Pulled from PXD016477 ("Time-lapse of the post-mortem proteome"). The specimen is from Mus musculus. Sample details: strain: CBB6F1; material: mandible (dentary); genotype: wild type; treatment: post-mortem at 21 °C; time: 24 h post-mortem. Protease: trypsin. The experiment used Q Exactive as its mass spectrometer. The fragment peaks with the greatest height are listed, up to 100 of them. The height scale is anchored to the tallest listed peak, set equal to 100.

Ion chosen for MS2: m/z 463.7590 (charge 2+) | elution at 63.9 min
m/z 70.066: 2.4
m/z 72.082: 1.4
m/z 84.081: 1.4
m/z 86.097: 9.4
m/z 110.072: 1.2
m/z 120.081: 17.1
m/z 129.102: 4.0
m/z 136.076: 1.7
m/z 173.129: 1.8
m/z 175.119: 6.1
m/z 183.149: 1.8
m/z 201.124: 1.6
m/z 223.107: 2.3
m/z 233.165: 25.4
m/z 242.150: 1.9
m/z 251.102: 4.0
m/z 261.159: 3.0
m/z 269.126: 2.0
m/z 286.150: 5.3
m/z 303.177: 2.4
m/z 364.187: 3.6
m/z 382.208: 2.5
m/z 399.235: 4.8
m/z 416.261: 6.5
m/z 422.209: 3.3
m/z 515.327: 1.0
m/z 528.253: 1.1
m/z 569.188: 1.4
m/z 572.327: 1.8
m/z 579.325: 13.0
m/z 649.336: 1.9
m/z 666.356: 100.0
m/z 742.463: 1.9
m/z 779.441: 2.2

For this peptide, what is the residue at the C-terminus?
That is arginine (R).

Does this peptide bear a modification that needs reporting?
No modifications to list.

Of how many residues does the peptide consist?
7 amino acid residues.

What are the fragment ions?
175.12	y1 +R
303.18	y2 +Q
416.26	y3 +L
579.33	y4 +Y
666.36	y5 +S
779.44	y6 +I
261.16	b2 +FI
286.15	y2-NH3
399.24	y3-NH3
649.34	y5-NH3
233.17	a2
173.13	internal IS-CO
201.12	internal IS
223.11	internal SY-CO
242.15	internal LQ
251.10	internal SY
364.19	internal ISY
86.10	immonium L/I
120.08	immonium F
136.08	immonium Y

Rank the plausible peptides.
FISYLQR
Estimated confidence: 99%

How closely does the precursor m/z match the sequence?
Calculated m/z: 463.7584; error: +1.4 ppm.